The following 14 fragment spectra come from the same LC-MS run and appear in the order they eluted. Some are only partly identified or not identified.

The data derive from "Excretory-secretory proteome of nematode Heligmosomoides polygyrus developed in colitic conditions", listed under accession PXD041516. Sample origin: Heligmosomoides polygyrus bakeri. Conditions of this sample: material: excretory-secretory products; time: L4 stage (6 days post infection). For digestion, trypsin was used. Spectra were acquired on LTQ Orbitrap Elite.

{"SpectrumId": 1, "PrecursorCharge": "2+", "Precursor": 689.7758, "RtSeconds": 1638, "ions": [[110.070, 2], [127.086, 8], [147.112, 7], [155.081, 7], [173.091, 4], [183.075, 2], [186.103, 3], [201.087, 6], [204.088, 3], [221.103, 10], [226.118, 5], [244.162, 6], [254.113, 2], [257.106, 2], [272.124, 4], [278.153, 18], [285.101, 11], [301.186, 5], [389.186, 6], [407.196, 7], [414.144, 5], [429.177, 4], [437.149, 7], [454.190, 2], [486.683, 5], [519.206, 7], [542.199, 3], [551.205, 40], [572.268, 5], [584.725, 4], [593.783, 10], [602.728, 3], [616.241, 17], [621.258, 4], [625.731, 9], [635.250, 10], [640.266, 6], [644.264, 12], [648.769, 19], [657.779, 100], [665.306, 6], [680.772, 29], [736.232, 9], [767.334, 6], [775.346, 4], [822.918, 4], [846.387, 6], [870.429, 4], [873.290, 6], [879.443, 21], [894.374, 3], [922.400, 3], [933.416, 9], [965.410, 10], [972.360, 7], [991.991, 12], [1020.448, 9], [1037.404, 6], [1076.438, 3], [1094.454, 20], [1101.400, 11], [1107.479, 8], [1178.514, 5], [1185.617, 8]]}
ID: M[+15.9949]HEANDHVEMK and a sodium ion in place of a proton (+21.982 Da), position not fixed by the fragments
Confidence: 90%
Protein's organism: Heligmosomoides polygyrus; Precursor neutral mass: 1377.537 Da
Interpreted peaks:
imm. H	110.07
y1	147.11
b2-CH4SO	221.10
a2	257.11
y2	278.15
b2	285.10
y3-H2O	389.19
y3	407.20
b3	414.14
b7++	437.15
b8++	486.68
b9-H2O++	542.20
b9++	551.21
precursor-CH4SO++	657.78
precursor-H2O++	680.77
b6	736.23
b7	873.29
y7	894.37
y8	965.41
b8	972.36
b9-CH4SO	1037.40
y9-H2O	1076.44
y9	1094.45
b9	1101.40

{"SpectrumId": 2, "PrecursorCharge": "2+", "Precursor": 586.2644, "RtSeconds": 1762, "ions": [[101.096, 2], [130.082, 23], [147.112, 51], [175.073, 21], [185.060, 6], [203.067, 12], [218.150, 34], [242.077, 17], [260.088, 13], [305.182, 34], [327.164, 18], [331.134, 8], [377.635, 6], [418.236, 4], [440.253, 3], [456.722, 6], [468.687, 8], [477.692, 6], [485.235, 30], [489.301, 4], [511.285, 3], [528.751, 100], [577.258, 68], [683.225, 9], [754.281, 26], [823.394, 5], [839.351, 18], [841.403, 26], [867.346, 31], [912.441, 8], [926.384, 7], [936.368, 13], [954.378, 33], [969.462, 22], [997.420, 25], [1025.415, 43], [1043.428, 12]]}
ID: DSGASNEAISAK + a sodium ion in place of a proton (+21.982 Da) (site open)
Confidence: 90%
Protein's organism: Heligmosomoides polygyrus; Precursor neutral mass: 1170.514 Da
Interpreted peaks:
y1	147.11
a2	175.07
b2	203.07
y2	218.15
b3-H2O	242.08
b3	260.09
y3	305.18
y9++	456.72
y10++	485.24
y5	489.30
y11++	528.75
precursor-H2O++	577.26
b7	683.23
y8-H2O	823.39
a9	839.35
y8	841.40
b9	867.35
y9	912.44
a10	926.38
b10-H2O	936.37
b10	954.38
y10	969.46
a11	997.42
b11	1025.42

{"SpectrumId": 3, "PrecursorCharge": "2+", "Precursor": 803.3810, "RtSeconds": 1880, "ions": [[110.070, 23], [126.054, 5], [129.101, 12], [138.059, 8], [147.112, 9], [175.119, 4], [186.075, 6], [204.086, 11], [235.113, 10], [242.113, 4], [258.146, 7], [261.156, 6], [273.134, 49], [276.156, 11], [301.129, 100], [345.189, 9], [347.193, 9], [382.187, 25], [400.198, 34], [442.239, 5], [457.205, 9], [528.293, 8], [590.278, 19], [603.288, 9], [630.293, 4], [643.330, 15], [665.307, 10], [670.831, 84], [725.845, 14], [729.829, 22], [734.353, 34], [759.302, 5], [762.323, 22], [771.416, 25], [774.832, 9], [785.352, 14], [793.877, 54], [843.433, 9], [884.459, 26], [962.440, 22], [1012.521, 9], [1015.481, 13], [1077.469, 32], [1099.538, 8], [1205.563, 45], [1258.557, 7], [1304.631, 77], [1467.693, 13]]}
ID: HYVKDSIGDENAEK selected as M+1
Confidence: 99%
Bond coverage: 10 of 13; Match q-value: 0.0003; Protein's organism: Heligmosomoides polygyrus; Precursor neutral mass: 1604.747 Da (M+1 peak)
Interpreted peaks:
imm. H	110.07
y1-H2O	129.10
y1	147.11
y2-H2O	258.15
a2	273.13
y2	276.16
b2	301.13
y3	347.19
b3-H2O	382.19
b3	400.20
b4	528.29
y5	590.28
y11++	603.29
b12++	665.31
y13-NH3++	725.85
b13++	729.83
y13++	734.35
y7	762.32
precursor-H2O++	793.88
b7	843.43
y9	962.44
b9	1015.48
y10	1077.47
y11	1205.56
y12	1304.63
y13	1467.69

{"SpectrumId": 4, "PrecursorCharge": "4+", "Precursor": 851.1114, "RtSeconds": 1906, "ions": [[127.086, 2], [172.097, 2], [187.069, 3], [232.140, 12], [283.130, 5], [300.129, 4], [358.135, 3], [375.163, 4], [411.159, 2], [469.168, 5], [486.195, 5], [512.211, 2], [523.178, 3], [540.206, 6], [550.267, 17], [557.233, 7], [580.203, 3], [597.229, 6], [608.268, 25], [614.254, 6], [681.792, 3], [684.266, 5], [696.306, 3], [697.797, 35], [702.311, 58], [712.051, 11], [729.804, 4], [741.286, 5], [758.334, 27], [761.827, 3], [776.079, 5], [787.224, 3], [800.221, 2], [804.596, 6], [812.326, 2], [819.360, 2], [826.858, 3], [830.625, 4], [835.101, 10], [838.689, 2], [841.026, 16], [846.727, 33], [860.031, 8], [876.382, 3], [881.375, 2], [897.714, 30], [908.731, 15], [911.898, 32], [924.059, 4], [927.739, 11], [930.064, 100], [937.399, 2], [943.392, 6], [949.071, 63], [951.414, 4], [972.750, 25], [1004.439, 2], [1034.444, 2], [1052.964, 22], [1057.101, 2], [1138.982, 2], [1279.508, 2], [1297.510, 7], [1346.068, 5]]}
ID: GENGQAGPP[+15.9949]GPM[+15.9949]GDPGQP[+15.9949]GHP[+15.9949]GMDGRP[+15.9949]GAP[+15.9949]GQDGR
Confidence: 50%
Could also be: GENGQAGPP[+15.9949]GP[+15.9949]MGDPGQP[+15.9949]GHP[+15.9949]GMDGRP[+15.9949]GAP[+15.9949]GQDGR (15%); none of these (35%)
The site of the modification is ambiguous.
Precursor neutral mass: 3400.416 Da
Interpreted peaks, taking the likeliest candidate:
b2	187.07
y2	232.14
int(NGQ)	300.13
b4	358.14
b5-NH3	469.17
b5	486.20
b6-NH3	540.21
y11++	550.27
b6	557.23
b7-NH3	597.23
y18+++	608.27
b7	614.25
y21+++	702.31
y15++	758.33
y32++++	776.08
y33++++	804.60
y16++	826.86
y25+++	841.03
y26+++	860.03
b10	881.38
y27+++	897.71
y18++	911.90
y28+++	930.06
y29+++	949.07
y30+++	972.75
y20++	1004.44
y32+++	1034.44
y21++	1052.96
y23++	1138.98
b14-H2O	1279.51
b14	1297.51
y27++	1346.07

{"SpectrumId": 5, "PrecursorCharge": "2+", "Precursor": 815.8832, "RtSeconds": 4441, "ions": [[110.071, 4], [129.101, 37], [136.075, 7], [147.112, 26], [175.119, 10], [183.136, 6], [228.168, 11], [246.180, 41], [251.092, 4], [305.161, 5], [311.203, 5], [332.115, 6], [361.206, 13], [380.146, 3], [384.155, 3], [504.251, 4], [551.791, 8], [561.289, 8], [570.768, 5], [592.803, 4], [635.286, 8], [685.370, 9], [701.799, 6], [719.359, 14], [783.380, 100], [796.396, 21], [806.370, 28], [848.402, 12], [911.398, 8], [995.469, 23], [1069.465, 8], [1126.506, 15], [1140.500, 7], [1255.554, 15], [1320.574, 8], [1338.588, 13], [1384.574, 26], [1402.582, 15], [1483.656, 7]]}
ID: KVM[+15.9949]EMFESAAEDVK selected as M+1
Confidence: 99%
Bond coverage: 11 of 13; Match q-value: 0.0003; Protein's organism: Heligmosomoides polygyrus; Precursor neutral mass: 1629.752 Da (M+1 peak)
Interpreted peaks:
y1-H2O	129.10
y1	147.11
b2	228.17
y2	246.18
y3	361.21
b4	504.25
y5	561.29
b10++	570.77
b5	635.29
y12++	701.80
y7	719.36
precursor-CH4SO++	783.38
precursor-H2O++	806.37
y8	848.40
b7	911.40
y9	995.47
b9	1069.47
y10	1126.51
b10	1140.50
y11	1255.55
b12-CH4SO	1320.57
y12-CH4SO	1338.59
b12	1384.57
y12	1402.58
b13	1483.66

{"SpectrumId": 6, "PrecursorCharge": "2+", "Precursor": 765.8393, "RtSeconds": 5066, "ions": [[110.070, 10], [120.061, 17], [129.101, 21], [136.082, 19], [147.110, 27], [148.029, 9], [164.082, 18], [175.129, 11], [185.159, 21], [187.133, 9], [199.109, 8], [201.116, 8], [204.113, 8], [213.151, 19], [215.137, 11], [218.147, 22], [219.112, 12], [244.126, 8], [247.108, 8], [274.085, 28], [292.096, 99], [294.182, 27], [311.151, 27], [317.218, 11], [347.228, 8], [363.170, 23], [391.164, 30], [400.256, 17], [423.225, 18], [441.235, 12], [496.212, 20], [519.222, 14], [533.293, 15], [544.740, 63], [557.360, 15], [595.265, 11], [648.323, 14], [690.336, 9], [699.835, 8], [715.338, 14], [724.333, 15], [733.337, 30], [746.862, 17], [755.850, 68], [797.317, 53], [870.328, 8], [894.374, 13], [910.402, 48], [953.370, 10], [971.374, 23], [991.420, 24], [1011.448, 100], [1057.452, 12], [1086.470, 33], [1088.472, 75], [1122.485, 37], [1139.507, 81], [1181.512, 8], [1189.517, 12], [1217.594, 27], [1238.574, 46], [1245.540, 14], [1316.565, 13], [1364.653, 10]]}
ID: GSM[+15.9949]VQTLC[+45.9877]DSEVAK selected as M+1
Confidence: 99%
Bond coverage: 9 of 13; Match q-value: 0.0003; Protein's organism: Heligmosomoides polygyrus; Precursor neutral mass: 1529.664 Da (M+1 peak)
Interpreted peaks:
y1-H2O	129.10
int(TL)	215.14
y2	218.15
b3-H2O	274.09
b3	292.10
y3	317.22
a4	363.17
b4	391.16
b5	519.22
y5	533.29
y6	648.32
b7-H2O	715.34
precursor-CH4SO++	733.34
y7	797.32
y8	910.40
y9	1011.45
y10-NH3	1122.49
y10	1139.51
y11	1238.57

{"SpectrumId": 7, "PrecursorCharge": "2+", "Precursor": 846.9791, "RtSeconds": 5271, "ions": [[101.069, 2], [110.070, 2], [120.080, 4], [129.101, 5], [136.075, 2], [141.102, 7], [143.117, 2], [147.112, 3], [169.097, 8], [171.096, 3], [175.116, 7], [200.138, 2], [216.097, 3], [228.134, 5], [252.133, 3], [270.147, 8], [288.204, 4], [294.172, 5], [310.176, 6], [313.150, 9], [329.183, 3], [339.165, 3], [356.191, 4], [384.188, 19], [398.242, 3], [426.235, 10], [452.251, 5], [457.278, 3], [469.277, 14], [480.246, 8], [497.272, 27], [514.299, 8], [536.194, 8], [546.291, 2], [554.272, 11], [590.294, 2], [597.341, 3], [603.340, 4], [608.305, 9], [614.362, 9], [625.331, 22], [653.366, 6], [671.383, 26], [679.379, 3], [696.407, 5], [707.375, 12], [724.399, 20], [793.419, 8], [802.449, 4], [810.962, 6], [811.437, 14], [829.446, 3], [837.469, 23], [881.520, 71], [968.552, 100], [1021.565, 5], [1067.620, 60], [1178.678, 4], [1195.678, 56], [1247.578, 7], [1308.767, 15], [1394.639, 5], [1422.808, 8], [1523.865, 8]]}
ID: APTNLQVSPIGPTQIR selected as M+1
Confidence: 99%
Bond coverage: 11 of 15; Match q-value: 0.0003; Precursor neutral mass: 1691.944 Da (M+1 peak)
Interpreted peaks:
a2	141.10
b2	169.10
int(NL-CO)	200.14
int(TN)	216.10
int(NL)	228.13
b3-H2O	252.13
b3	270.15
y2	288.20
int(PTN)	313.15
int(TNL)	329.18
a4	356.19
b4	384.19
int(PTNL)	426.24
a5	469.28
b5-NH3	480.25
b5	497.27
y5-NH3	597.34
b6-NH3	608.31
y5	614.36
b6	625.33
y6-H2O	653.37
y6	671.38
a7	696.41
b7-NH3	707.38
b7	724.40
b8-H2O	793.42
y15-NH3++	802.45
y15++	810.96
b8	811.44
precursor-H2O++	837.47
y8	881.52
y9	968.55
b10	1021.57
y10	1067.62
y11	1195.68
y12	1308.77
y13	1422.81
y14	1523.87

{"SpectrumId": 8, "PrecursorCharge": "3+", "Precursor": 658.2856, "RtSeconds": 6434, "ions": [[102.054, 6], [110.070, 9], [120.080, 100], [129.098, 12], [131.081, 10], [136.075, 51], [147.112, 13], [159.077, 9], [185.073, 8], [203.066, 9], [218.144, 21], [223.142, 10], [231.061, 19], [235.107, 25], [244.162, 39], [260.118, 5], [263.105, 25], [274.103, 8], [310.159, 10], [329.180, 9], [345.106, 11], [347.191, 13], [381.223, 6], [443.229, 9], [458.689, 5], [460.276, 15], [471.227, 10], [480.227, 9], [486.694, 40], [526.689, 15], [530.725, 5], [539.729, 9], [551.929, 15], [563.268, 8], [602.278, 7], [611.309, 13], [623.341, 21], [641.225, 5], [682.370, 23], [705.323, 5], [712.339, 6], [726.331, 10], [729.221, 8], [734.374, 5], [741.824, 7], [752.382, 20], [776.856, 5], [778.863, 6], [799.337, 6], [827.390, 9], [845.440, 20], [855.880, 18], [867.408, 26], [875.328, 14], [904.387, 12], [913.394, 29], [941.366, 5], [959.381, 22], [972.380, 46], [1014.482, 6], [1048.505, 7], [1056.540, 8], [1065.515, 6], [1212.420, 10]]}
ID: FDLDHSEN[+0.9840]FDEYLEAK
Confidence: 95%
Bond coverage: 11 of 15; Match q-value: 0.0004; Precursor neutral mass: 1971.835 Da
Interpreted peaks:
imm. E	102.05
imm. H	110.07
imm. F	120.08
imm. Y	136.08
y1	147.11
a2	235.11
b2	263.11
y3-H2O	329.18
y3	347.19
y4	460.28
y5	623.34
y6-H2O	734.37
y12++	741.82
y6	752.38
y13++	799.34
y14++	855.88
y7	867.41
y15-H2O++	904.39
y15++	913.39
b8-H2O	941.37
b8	959.38
y8	1014.48

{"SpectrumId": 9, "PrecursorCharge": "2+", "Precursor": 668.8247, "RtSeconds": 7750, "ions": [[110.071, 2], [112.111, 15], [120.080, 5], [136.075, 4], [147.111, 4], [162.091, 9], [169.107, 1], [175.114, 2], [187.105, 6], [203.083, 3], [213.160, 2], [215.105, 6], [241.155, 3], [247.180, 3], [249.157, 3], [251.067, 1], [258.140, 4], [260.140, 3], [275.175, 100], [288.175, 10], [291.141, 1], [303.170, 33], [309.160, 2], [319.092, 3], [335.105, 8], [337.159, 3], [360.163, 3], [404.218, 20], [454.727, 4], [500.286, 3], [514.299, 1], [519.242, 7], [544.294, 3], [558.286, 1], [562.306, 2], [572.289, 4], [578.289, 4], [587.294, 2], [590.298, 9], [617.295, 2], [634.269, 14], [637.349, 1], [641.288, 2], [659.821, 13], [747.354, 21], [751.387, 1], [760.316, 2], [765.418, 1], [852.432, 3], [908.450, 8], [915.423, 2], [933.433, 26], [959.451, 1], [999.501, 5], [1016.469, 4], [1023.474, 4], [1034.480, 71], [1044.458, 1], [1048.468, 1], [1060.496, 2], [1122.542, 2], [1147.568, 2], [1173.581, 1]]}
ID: [+26.0157]-YLTWLDDEQK
Confidence: 70%
Could also be: none of these (30%)
Precursor neutral mass: 1335.635 Da
Interpreted peaks:
imm. Y	136.08
y1	147.11
a1	162.09
y2	275.18
b2	303.17
b3	404.22
y4	519.24
a4	562.31
b4-H2O	572.29
b4	590.30
y5	634.27
precursor-H2O++	659.82
y6	747.35
b7-H2O	915.42
b7	933.43
y8-H2O	1016.47
y8	1034.48
b8-H2O	1044.46
y9	1147.57

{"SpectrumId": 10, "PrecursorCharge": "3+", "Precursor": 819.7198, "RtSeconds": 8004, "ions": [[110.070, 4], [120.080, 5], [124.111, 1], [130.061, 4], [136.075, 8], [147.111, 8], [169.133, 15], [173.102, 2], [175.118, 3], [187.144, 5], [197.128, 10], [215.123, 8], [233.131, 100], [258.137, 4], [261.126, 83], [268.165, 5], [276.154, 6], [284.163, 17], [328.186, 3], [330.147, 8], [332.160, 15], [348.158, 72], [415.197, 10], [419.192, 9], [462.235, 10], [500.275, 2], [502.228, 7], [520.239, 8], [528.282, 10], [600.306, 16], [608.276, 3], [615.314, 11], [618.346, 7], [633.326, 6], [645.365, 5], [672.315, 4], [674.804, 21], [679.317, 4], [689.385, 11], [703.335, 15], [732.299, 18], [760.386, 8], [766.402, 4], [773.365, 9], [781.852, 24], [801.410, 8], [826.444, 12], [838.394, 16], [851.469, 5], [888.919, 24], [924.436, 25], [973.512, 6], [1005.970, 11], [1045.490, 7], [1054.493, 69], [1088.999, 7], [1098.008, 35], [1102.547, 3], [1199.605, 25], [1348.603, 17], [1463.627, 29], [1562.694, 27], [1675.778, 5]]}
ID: M[+15.9949]ISPYATIVDC[+45.9877]PEFHAALSAEK selected as M+2
Confidence: 99%
Bond coverage: 17 of 21; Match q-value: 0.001; Protein's organism: Heligmosomoides polygyrus; Precursor neutral mass: 2456.138 Da (M+2 peak)
Interpreted peaks:
imm. H	110.07
imm. F	120.08
imm. Y	136.08
y1	147.11
b2-CH4SO	197.13
a2	233.13
b2	261.13
y2	276.15
b3-CH4SO	284.16
int(IVD)	328.19
b3-H2O	330.15
int(PYA)	332.16
b3	348.16
int(SPYA)	419.19
y11++	600.31
b5	608.28
b6-CH4SO	615.31
y6	618.35
y12++	674.80
b6	679.32
y7	689.39
y19+++	703.34
y14++	781.85
y8	826.44
y15++	838.39
y16++	888.92
y17++	924.44
y9	973.51
y18++	1005.97
y19-H2O++	1045.49
y19++	1054.49
y20-H2O++	1089.00
y20++	1098.01
y10	1102.55
y11	1199.61
y12	1348.60
y13	1463.63
y14	1562.69
y15	1675.78

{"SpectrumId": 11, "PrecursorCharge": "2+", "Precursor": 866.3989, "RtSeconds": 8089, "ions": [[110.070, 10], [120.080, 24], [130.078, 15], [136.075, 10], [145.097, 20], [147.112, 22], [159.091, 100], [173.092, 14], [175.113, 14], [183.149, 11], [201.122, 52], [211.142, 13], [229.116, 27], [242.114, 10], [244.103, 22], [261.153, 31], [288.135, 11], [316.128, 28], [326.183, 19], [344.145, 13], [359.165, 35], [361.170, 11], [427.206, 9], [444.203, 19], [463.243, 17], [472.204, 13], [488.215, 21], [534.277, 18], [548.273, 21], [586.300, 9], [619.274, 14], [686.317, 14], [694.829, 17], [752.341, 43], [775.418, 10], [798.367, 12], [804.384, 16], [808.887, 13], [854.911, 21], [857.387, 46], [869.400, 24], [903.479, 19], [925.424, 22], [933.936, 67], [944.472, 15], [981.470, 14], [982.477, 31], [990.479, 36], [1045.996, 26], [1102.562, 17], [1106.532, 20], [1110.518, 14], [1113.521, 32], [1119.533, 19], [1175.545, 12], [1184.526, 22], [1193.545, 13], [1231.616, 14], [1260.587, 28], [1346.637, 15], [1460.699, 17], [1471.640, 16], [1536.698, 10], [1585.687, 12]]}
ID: DIDQFMLALDGTENK and a sodium ion in place of a proton (+21.982 Da), position not fixed by the fragments
Confidence: 90%
Protein's organism: Heligmosomoides polygyrus; Precursor neutral mass: 1730.783 Da
Interpreted peaks:
imm. F	120.08
y1	147.11
a2	201.12
b2	229.12
y2	261.15
b3	344.15
b4	472.20
y5	548.27
b5	619.27
y12-NH3++	686.32
y12++	694.83
y13++	752.34
y7	798.37
y14++	808.89
precursor-H2O++	857.39
y8	869.40
y9	982.48
y10	1113.52
b10	1184.53
y11	1260.59
b13	1471.64
b14	1585.69

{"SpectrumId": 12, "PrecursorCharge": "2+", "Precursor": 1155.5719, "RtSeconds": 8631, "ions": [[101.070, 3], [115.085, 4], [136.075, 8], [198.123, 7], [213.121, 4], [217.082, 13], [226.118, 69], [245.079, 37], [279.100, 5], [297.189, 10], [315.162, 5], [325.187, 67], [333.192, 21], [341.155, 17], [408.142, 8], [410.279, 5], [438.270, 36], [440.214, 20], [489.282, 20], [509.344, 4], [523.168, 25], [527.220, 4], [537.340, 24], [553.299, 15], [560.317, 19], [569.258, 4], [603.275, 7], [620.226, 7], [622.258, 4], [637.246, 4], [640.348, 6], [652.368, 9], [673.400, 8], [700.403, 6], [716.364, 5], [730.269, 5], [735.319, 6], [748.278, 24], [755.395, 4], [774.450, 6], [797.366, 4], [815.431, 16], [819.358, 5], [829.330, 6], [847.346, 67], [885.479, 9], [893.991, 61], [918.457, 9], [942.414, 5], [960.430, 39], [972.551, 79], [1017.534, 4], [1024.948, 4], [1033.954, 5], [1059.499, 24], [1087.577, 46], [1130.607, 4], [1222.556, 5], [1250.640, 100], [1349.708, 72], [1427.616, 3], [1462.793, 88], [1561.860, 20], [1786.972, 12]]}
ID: DEYDPQVLVYDPTTLAGVWK selected as M+1
Confidence: 99%
Bond coverage: 15 of 19; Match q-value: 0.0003; Protein's organism: Heligmosomoides polygyrus; Precursor neutral mass: 2309.129 Da (M+1 peak)
Interpreted peaks:
imm. Q	101.07
imm. Y	136.08
int(PQ-CO)	198.12
a2	217.08
int(PQ)	226.12
b2	245.08
int(PQV)	325.19
y2	333.19
b3	408.14
int(PQVL)	438.27
int(DPQV)	440.21
y4	489.28
b4	523.17
int(PQVLV)	537.34
y5	560.32
b5	620.23
y6	673.40
int(PQVLVY)	700.40
b6-H2O	730.27
b6	748.28
y7	774.45
b7-H2O	829.33
b7	847.35
y16-NH3++	885.48
y16++	893.99
b8-H2O	942.41
b8	960.43
y9	972.55
b9	1059.50
y10	1087.58
b10	1222.56
y11	1250.64
y12	1349.71
y13	1462.79
y14	1561.86
y16	1786.97

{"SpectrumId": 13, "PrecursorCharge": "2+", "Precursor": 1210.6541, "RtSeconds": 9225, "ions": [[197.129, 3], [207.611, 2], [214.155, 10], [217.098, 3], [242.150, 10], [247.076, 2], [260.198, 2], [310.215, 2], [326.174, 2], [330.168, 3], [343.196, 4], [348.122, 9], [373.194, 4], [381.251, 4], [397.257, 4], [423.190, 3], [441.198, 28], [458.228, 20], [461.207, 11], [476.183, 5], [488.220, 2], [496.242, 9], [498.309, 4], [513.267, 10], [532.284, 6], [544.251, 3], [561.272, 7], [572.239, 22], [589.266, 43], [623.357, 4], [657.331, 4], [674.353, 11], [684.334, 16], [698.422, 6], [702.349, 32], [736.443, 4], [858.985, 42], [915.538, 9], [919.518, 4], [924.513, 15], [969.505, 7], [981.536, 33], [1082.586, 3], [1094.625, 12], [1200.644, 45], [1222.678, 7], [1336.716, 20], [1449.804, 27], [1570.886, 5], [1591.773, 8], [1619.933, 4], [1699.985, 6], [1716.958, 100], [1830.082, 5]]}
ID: QITDMLPGILNQLGPESLTHLK selected as M+2
Confidence: 99%
Bond coverage: 16 of 21; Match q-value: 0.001; Protein's organism: Heligmosomoides polygyrus; Precursor neutral mass: 2419.294 Da (M+2 peak)
Interpreted peaks:
a2	214.16
b2	242.15
int(DM)	247.08
y2	260.20
b3-NH3	326.17
int(ITD)	330.17
b3	343.20
int(TDM)	348.12
int(LPGI)	381.25
y3	397.26
b4-NH3	441.20
b4	458.23
int(ITDM)	461.21
y4	498.31
a5	561.27
b5-NH3	572.24
b5	589.27
a6	674.35
b6-H2O	684.33
y6	698.42
b6	702.35
y16++	858.99
y17++	915.54
y8	924.51
b9	969.51
y9	981.54
b10	1082.59
y10	1094.63
precursor-H2O++	1200.64
y11	1222.68
y12	1336.72
y13	1449.80
y15	1619.93
y16	1716.96
y17	1830.08

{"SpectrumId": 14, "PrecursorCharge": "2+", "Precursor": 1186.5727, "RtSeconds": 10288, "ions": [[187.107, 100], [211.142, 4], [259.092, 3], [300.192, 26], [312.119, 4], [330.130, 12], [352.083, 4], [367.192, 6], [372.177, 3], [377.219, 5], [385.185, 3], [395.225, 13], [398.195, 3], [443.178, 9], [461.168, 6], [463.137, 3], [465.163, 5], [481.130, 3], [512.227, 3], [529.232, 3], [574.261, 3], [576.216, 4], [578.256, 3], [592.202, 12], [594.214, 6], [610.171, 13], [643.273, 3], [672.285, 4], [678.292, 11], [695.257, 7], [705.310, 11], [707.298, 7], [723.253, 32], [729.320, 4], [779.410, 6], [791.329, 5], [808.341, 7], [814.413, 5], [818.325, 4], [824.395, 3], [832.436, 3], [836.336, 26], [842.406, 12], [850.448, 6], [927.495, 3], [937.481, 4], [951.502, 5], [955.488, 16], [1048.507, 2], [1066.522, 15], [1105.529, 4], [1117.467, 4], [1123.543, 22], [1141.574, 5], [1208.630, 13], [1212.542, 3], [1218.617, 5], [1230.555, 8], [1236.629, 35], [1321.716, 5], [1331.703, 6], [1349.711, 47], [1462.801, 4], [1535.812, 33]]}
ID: EEAMC[+45.9877]ILPPSLPWTATDGILPA selected as M+1
Confidence: 90%
Bond coverage: 10 of 21; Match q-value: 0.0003; Protein's organism: Heligmosomoides polygyrus; Precursor neutral mass: 2371.131 Da (M+1 peak)
Interpreted peaks:
y2	187.11
b2	259.09
y3	300.19
b3-H2O	312.12
b3	330.13
int(AMC[+45.9877])	352.08
int(PWT)	385.19
b4	461.17
int(AMC[+45.9877]I)	465.16
b5	610.17
a6	695.26
b6	723.25
a7	808.34
b7-H2O	818.33
b7	836.34
b10	1117.47
b11-H2O	1212.54
b11	1230.56
y15	1535.81